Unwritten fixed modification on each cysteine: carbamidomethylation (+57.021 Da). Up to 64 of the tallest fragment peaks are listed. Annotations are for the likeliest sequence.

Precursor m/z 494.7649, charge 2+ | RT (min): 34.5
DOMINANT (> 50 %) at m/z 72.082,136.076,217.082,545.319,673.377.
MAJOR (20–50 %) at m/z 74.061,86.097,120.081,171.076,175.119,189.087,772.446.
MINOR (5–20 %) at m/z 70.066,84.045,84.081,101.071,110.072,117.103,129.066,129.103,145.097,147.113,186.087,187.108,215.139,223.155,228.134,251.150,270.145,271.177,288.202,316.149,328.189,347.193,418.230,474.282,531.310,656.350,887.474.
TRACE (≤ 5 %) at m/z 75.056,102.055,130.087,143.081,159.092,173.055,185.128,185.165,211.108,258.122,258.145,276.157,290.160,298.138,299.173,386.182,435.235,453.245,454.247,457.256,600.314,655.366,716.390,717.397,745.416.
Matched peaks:
immonium V 72.08
a1 74.06
immonium Q-NH3 84.05
immonium L/I 86.10
immonium Q 101.07
immonium W 159.09
y1 175.12
a2 189.09
b2 217.08
internal VQ 228.13
internal AW 258.12
y2-NH3 271.18
y2 288.20
b3-H2O 298.14
internal VQA 299.17
b3 316.15
internal QAW 386.18
y7-H2O²⁺ 435.24
y3-NH3 457.26
y3 474.28
y4 545.32
y5-NH3 656.35
y5 673.38
y6 772.45
y7 887.47
Proposed peptide: TDVQAWIR (near certain)
Mods: none; Share of listed intensity explained: 62%; Cleavages seen: 7 of 7; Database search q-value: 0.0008; Taxon: Gallus gallus; Peptide ends: one end was not made by the enzyme

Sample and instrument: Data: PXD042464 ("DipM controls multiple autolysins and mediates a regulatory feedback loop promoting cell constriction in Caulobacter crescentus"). The biological source of the sample is Caulobacter vibrioides. Sample conditions: strain: NA1000 derivative; material: cells; extract: anti-FLAG co-immunoprecipitation after formaldehyde crosslinking. Digestion of the proteins employed trypsin. Tandem mass spectra were obtained on Q Exactive Plus by means of HCD fragmentation.